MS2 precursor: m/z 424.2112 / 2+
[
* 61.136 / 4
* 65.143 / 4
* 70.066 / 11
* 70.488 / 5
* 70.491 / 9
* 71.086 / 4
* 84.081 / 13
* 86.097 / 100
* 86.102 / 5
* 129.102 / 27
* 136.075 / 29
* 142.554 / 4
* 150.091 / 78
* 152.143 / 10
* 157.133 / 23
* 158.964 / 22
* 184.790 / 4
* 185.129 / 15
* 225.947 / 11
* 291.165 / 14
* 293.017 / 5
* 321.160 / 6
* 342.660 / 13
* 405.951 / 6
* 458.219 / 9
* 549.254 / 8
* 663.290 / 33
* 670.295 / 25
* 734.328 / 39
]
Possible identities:
  LANEEGSK | confident, 99%
PTMs: none | Chemical formula: C34H58N10O15 | Calculated monoisotopic mass: 846.4083 Da | Precursor error: -0.5 ppm | Share of listed intensity explained: 51% | Cleavages seen: 4 of 7 | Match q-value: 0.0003 | Taxon: Flavobacterium johnsoniae | Precursor neutral mass: 846.408 Da | Residues whose order the peaks leave open: G6-K8
Assignments: {"291.165": "y3 +GSK", "549.254": "y5 +EE", "663.290": "y6 +N", "734.328": "y7 +A", "185.129": "b2 +LA", "129.102": "y1-18", "157.133": "a2", "84.081": "imm K-17", "86.097": "imm L/I"}

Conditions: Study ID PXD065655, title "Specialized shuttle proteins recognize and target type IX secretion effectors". The origin of the sample is Flavobacterium johnsoniae. Experimental condition: strain: CJ1827 (streptomycin-resistant derivative of ATCC 17061); material: cell lysate; medium: Casitone Yeast Extract (CYE); extract: anti-GFP co-immunoprecipitation after DSSO cross-linking. Enzyme used for proteolysis: trypsin. The mass spectrometer was Q Exactive Plus. The peak lists were processed by MaxQuant, which moves fragments of known charge to their 1+ m/z.